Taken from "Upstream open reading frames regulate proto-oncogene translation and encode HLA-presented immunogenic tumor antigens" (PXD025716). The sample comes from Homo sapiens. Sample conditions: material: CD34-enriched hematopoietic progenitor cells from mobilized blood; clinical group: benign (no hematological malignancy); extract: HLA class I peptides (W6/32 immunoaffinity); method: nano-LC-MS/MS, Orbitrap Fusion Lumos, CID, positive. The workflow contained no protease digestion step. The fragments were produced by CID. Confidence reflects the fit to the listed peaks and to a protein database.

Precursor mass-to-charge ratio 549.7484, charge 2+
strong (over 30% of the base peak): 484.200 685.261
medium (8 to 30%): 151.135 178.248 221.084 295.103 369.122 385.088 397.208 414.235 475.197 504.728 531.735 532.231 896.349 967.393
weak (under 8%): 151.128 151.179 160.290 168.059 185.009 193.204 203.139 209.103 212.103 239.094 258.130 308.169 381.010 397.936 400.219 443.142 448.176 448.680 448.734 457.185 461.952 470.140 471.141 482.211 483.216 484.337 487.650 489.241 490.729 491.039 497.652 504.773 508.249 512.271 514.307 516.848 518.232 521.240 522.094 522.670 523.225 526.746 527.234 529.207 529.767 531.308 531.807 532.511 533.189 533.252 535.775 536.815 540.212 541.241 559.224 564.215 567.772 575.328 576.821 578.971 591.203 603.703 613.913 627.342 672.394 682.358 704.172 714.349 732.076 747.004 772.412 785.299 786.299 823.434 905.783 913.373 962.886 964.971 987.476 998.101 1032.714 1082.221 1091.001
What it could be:
  AHVDDM(ox)PNAL [0.99]
Formula: C45H71N13O17S | Monoisotopic mass: 1097.4812 Da | Precursor mass error: +1.0 ppm | Intensity explained: 38% | Backbone bonds with an ion: 5 of 9 | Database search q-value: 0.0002
Fragment ions: y2 = 203.139, y4 = 414.235, b2 = 209.103, b3 = 308.169, b6 = 685.261, b8 = 896.349, b8²⁺ = 448.680, b9 = 967.393, b9²⁺ = 484.200, y4-NH3 = 397.208, b9-H2O²⁺ = 475.197